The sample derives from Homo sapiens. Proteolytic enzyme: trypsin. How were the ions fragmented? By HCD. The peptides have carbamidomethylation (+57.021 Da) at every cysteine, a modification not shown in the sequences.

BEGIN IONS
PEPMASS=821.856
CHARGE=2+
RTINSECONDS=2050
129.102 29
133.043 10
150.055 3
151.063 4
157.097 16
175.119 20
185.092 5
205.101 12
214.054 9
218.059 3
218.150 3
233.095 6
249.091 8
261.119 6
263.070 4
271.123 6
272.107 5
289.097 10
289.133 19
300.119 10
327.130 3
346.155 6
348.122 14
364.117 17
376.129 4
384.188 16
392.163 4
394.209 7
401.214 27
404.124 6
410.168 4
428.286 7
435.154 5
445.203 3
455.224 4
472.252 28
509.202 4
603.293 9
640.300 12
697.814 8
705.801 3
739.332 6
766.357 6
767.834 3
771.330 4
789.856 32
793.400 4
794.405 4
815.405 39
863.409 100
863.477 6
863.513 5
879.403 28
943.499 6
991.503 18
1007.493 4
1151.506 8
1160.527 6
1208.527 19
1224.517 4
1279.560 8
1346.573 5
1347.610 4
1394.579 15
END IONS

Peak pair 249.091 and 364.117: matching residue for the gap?
Measured gap 115.026 versus residue mass 115.027: a match to aspartate (D).

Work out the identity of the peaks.
175.119 is y1; 401.214 is y3; 472.252 is y4; 603.293 is y5; 766.357 is y6; 863.409 is y7; 991.503 is y8; 640.300 is y11^2+; 697.814 is y12^2+; 771.330 is y13^2+; 249.091 is b2; 364.117 is b3; 435.154 is b4; 384.188 is y3-NH3; 455.224 is y4-NH3; 739.332 is y13-CH4SO^2+; 185.092 is b2-CH4SO; 300.119 is b3-CH4SO; 789.856 is parent-CH4SO^2+; 289.097 is int AGC; 346.155 is int GCK; 392.163 is int PYM; 404.124 is int DAGC; 133.043 is imm(C(cam))

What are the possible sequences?
TM(ox)DAGCKPYMAPER [99%]